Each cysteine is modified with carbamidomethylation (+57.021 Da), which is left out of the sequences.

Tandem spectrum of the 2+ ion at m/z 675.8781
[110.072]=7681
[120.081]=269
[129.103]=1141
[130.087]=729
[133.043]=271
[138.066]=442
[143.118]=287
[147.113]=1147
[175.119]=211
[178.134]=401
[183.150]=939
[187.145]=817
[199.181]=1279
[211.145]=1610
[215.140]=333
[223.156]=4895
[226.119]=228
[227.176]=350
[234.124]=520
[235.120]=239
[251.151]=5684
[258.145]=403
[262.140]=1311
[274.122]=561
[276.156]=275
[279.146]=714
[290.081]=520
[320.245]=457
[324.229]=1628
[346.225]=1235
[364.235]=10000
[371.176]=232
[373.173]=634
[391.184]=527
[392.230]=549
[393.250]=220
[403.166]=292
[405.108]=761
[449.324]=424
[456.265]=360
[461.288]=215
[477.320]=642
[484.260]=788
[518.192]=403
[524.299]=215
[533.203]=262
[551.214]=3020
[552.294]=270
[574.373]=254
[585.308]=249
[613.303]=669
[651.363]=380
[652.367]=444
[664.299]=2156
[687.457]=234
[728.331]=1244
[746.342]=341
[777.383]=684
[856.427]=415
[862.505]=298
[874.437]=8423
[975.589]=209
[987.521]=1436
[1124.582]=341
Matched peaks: 147.113 y1, 262.140 y2, 391.184 y3, 551.214 y4, 664.299 y5, 777.383 y6, 874.437 y7, 987.521 y8, 1124.582 y9, 227.176 b2, 364.235 b3, 477.320 b4, 574.373 b5, 687.457 b6, 129.103 y1-H2O, 130.087 y1-NH3, 373.173 y3-H2O, 533.203 y4-H2O, 856.427 y7-H2O, 346.225 b3-H2O, 199.181 a2, 449.324 a4, 183.150 int. LP-CO, 211.145 int. LP, 223.156 int. LH-CO, 251.151 int. LH, 274.122 int. LC, 290.081 int. CE, 324.229 int. LPL, 403.166 int. LCE, 405.108 int. CED, 461.288 int. LHLP, 484.260 int. PLLC, 518.192 int. LCED, 613.303 int. PLLCE, 728.331 int. PLLCED, 110.072 H immonium, 133.043 C(cam) immonium
Assignment: ILHLPLLCEDK
ID confidence: secure
Modified residues: only the fixed ones; Calculated mass: 1349.7377 Da; Precursor mass error: +2.9 ppm; Protein's organism: Homo sapiens; Residues the ladder does not order: none

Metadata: organism=Homo sapiens. Sample details: clinical group: histologically normal; time: adult; material: CD4+ T cells; extract: basic reversed-phase peptide fractionation; method: basic reversed-phase fractionation, LTQ Orbitrap Velos; fraction: 02. Frag. method: HCD.